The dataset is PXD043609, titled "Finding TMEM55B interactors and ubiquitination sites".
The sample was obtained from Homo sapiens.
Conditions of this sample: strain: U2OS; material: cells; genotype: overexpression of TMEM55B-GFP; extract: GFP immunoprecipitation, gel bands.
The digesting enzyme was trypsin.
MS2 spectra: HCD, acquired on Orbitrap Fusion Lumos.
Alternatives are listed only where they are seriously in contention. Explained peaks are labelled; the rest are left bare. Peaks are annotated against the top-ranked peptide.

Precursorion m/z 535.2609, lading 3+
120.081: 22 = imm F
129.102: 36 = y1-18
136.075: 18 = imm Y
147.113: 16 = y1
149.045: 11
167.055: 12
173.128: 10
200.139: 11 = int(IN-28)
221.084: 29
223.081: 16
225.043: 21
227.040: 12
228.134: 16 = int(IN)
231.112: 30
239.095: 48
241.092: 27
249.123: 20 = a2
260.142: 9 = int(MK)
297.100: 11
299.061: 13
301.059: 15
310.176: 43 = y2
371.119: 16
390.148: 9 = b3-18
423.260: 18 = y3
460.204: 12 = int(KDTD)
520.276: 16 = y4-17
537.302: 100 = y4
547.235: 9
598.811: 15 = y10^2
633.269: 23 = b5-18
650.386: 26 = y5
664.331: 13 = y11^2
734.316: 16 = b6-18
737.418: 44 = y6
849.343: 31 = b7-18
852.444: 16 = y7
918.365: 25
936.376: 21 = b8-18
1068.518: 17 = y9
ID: EFMKDTDSINLYK
Reliability: very strong
Other possibilities: none
Elemental formula: C71H110N16O24S | Monoisotopic mass: 1602.7600 Da | Error: +0.6 ppm | Backbone bonds with an ion: 10 of 12 | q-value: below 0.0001